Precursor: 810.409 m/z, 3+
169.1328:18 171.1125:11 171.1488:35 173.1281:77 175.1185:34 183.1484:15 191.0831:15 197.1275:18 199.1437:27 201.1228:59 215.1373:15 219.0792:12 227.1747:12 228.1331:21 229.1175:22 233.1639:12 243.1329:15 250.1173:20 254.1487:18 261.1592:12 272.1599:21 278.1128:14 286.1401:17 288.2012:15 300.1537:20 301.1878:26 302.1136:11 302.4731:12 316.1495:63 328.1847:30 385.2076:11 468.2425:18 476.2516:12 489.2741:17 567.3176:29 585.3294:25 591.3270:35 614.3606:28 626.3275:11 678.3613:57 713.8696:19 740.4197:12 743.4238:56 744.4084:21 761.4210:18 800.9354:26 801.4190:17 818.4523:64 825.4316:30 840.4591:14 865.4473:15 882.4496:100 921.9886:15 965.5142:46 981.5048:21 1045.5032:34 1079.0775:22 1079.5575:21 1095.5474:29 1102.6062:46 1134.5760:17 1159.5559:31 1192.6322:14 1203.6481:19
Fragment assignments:
173.1281	a2
175.1185	y1
201.1228	b2
286.1401	DIG internal
288.2012	y2
300.1537	DAL internal
316.1495	b3
328.1847	VDI internal
385.2076	VDIG internal
468.2425	b5-H2O
567.3176	b6-H2O
585.3294	b6
591.3270	y5
614.3606	y6-CH4SO
678.3613	y6
818.4523	y8-CH4SO
825.4316	y7
882.4496	y8
1045.5032	y9
1159.5559	y10
Best candidate: TVDIGVVSAEDALNYGFSGVM(ox)LR [near certain, 99%]
Cleavages seen: 11 of 22; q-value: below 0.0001

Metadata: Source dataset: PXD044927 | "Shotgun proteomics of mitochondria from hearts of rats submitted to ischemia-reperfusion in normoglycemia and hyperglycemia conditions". The sample was taken from Rattus norvegicus. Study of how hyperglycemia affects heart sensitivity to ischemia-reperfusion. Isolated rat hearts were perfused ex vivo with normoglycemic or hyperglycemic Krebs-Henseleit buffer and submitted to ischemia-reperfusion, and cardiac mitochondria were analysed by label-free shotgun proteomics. Digestion protease: trypsin. What were the spectra measured on? Q Exactive HF.